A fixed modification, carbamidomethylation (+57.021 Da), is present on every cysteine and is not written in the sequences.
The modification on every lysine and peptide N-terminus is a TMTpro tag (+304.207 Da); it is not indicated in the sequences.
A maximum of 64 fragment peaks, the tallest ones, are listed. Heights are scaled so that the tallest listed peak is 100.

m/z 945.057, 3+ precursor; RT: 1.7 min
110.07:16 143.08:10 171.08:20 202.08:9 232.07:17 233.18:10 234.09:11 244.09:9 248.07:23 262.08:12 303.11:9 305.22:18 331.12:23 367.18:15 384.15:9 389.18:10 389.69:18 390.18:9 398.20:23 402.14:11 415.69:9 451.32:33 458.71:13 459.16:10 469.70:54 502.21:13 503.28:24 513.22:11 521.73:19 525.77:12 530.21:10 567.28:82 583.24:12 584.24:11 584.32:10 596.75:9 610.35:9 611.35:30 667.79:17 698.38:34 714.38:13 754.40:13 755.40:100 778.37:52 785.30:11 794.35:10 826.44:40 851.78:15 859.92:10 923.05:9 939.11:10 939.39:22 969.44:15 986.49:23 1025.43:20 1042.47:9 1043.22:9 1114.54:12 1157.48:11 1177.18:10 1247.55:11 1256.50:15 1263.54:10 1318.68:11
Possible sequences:
1. M[+15.9949]DPNCSCAAGDSCTCAGSCK - very high
PTMs: oxidation on M1
Elemental formula: C95[13C]14H179N29[15N]4O42S6
Share of listed intensity explained: 57%
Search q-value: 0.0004
Species: Homo sapiens
Observed mass: 2832.149 Da
Residues the ladder does not order: M1-D2, P3-N4, C5-S6, C7-A8, A9-D11, C13-T14
Fragment annotation:
110.07 16 none
143.08 10 AA internal
171.08 20 none
202.08 9 none
232.07 17 CA internal
233.18 10 none
234.09 11 CT-CO internal
244.09 9 AGD internal
248.07 23 CS internal
262.08 12 CT internal
303.11 9 CAA internal
305.22 18 cleaved tag
331.12 23 AGDS internal
367.18 15 none
384.15 9 none
389.18 10 none
389.69 18 none
390.18 9 none
398.20 23 none
402.14 11 none
415.69 9 none
451.32 33 y1+
458.71 13 none
459.16 10 PNCS internal
469.70 54 none
502.21 13 none
503.28 24 b2-CH4SO+
513.22 11 none
521.73 19 none
525.77 12 none
530.21 10 none
567.28 82 b2+
583.24 12 none
584.24 11 none
584.32 10 none
596.75 9 none
610.35 9 none
611.35 30 y2+
667.79 17 y9++
698.38 34 y3+
714.38 13 none
754.40 13 none
755.40 100 y4+
778.37 52 b4+
785.30 11 none
794.35 10 none
826.44 40 y5+
851.78 15 none
859.92 10 none
923.05 9 none
939.11 10 none
939.39 22 precursor-NH3+++
969.44 15 y6-NH3+
986.49 23 y6+
1025.43 20 b6+
1042.47 9 none
1043.22 9 none
1114.54 12 none
1157.48 11 none
1177.18 10 none
1247.55 11 y8+
1256.50 15 b8+
1263.54 10 b9-CH4SO+
1318.68 11 none

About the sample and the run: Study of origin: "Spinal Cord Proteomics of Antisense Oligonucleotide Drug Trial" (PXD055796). Source organism: Homo sapiens. Enzymatic digestion was performed using trypsin. These are HCD spectra acquired on Orbitrap Astral.